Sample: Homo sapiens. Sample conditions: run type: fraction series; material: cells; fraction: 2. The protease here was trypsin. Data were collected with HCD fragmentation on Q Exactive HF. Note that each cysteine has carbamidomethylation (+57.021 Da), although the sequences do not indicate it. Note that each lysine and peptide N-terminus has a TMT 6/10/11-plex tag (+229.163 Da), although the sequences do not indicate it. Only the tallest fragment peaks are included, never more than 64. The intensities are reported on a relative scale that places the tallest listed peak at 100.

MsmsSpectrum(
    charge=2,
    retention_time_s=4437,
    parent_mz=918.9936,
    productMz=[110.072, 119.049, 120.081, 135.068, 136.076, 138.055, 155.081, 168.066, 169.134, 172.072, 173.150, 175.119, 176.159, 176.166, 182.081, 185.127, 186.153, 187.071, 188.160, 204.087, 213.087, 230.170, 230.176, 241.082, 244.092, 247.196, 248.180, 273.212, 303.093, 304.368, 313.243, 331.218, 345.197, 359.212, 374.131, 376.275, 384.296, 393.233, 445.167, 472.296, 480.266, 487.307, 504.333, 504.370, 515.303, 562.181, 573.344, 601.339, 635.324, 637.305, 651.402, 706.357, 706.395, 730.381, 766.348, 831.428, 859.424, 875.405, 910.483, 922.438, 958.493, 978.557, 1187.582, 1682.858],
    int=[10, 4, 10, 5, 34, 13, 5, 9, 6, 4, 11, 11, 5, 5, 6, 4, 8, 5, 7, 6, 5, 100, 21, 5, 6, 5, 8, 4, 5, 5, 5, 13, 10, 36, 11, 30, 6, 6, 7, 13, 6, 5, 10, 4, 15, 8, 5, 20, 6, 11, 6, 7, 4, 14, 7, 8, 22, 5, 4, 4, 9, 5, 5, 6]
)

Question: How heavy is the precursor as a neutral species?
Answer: From (m/z − 1.00728) × 2 we get 1835.973 Da.

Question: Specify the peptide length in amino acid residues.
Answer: It has 11 residues.

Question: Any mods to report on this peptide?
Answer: Nope.

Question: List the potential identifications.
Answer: ELEEEVNNFQK, secure, 99%

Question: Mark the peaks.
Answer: 230.170 -> whole tag | 359.212 -> b1 | 376.275 -> y1 | 859.424 -> b5 | 601.339 -> b3 | 730.381 -> b4 | 331.218 -> a1 | 472.296 -> b2 | 120.081 -> F immonium | 504.333 -> y2 | 958.493 -> b6 | 831.428 -> a5 | 651.402 -> y3 | 978.557 -> y6 | 487.307 -> y2-NH3 | 573.344 -> a3 | 910.483 -> precursor-NH3(2+)

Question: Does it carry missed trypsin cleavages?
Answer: Missed sites: 0.

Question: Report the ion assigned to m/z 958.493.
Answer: Ion: b6. m/z: 958.493. Corresponds to the first 6 residues (ELEEEV), charge 1+.

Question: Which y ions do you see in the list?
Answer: y1, y2, y3 and y6.